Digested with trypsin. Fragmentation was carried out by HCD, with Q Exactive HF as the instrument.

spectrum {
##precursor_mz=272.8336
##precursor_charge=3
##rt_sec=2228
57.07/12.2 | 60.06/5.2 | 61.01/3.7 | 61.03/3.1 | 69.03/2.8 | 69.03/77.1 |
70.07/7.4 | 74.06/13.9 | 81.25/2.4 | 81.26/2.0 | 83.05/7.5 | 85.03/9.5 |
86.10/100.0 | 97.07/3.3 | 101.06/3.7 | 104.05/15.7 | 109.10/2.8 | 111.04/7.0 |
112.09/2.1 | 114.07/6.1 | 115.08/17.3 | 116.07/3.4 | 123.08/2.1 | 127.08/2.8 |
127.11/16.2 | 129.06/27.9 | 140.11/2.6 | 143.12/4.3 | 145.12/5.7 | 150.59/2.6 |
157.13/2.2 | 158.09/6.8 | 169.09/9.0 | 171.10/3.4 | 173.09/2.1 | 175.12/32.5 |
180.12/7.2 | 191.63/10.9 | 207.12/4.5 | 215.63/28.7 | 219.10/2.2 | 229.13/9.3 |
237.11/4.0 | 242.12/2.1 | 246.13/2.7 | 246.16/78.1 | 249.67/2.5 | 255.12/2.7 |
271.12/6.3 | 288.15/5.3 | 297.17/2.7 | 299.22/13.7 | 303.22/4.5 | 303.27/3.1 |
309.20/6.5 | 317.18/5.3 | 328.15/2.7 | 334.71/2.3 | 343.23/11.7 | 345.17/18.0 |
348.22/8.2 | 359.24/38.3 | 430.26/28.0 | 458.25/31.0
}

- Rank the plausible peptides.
  - MRGLLAR (almost certain)

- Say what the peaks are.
  175.12 [y1+] | 246.16 [y2+] | 359.24 [y3+] | 180.12 [y3++] | 343.23 [y6++] | 288.15 [b2+] | 345.17 [b3+] | 173.09 [b3++] | 458.25 [b4+] | 158.09 [y1-NH3+] | 229.13 [y2-NH3+] | 334.71 [y6-NH3++] | 271.12 [b2-NH3+] | 328.15 [b3-NH3+] | 317.18 [a3+] | 430.26 [a4+] | 86.10 [immonium L/I] | 104.05 [immonium M] | 112.09 [immonium R-NH3]